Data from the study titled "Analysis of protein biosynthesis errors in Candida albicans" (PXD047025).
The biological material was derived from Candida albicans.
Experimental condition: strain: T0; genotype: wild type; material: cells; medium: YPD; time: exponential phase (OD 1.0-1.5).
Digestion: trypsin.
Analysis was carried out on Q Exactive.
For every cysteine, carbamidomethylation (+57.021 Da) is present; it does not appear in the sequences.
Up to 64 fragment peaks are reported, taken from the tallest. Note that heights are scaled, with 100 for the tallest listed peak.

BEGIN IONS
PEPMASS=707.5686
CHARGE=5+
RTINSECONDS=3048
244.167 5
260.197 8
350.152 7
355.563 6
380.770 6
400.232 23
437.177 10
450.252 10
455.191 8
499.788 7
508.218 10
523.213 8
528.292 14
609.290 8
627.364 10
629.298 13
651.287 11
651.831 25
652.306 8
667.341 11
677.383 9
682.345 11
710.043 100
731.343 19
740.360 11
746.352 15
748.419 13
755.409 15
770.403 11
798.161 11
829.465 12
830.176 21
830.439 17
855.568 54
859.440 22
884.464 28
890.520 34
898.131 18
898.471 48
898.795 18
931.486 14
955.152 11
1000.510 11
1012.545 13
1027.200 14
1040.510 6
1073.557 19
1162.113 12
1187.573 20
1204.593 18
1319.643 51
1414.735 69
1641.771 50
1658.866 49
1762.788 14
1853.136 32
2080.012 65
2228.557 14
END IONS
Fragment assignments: 400.23 (y3 +PQR), 528.29 (y4 +Q), 627.36 (y5 +V), 755.41 (y6 +Q), 884.46 (y7 +E), 1012.55 (y8 +K), 682.35 (y11++ +GMY), 1641.77 (y13 +YD), 2080.01 (y17), 1040.51 (y17++), 898.13 (y23+++), 731.34 (y12-NH3++), 1658.87 (y29-NH3++), 898.47 (y23+++ M+1)
Proposed peptide: TVQQNTAVGADKLKPLEVYDGMYKEQVQPQR (90%)
Monoisotopic mass: 3532.7984 Da; Mass error: +2.3 ppm; Backbone bonds with an ion: 10 of 30; Species: Candida albicans; Measured neutral mass: 3532.807 Da; Order taken from the database: T1-V8, G9-K14, P15-V18, Y19-D20, G21-Y23, P29-R31